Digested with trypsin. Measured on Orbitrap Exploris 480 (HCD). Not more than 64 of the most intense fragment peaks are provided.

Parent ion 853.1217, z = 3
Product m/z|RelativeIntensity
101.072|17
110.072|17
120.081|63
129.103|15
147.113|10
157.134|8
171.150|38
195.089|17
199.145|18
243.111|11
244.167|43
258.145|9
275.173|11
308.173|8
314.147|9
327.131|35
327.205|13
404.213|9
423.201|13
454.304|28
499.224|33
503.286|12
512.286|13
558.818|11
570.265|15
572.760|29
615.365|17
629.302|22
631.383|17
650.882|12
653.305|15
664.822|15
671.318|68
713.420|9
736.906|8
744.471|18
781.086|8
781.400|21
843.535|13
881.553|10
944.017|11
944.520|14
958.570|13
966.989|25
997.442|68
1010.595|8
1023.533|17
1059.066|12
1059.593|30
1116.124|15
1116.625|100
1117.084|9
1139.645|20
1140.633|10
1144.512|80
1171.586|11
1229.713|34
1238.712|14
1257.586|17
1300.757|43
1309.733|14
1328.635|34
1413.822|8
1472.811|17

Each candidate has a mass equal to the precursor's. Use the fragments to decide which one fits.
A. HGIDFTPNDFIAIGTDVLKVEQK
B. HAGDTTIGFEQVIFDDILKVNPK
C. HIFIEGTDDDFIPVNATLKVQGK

A, sequence HGIDFTPNDFIAIGTDVLKVEQK.

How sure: confident
Assignments:
| m/z | ion |
|---|---|
| 1116.625 | y10 |
| 1144.512 | b10 |
| 997.442 | b9 |
| 671.318 | b6 |
| 120.081 | immonium F |
| 1300.757 | y12 |
| 327.131 | int. PND |
| 1328.635 | b12 |
| 1229.713 | y11 |
| 499.224 | b9^2+ |
| 572.760 | b10^2+ |
| 629.302 | b11^2+ |
| 744.471 | y6 |
| 615.365 | y11^2+ |
| 1257.586 | b11 |
| 110.072 | immonium H |
| 101.072 | immonium Q |
| 195.089 | b2 |
| 631.383 | y5 |
| 664.822 | b12^2+ |
| 653.305 | b6-H2O |
| 570.265 | b5 |
| 129.103 | y1-H2O |
| 944.520 | y17^2+ iso1 |
| 958.570 | y8 |
| 843.535 | y7 |
| 423.201 | b4 |
| 650.882 | y12^2+ |
| 503.286 | y4 |
| 1059.066 | y19-H2O^2+ |
| 558.818 | y10^2+ |
| 944.017 | y17^2+ |
| 275.173 | y2 |
| 147.113 | y1 |
| 404.213 | y3 |
| 258.145 | y2-NH3 |
| 1117.084 | y20-NH3^2+ |
| 308.173 | b3 |
| 1413.822 | y13 |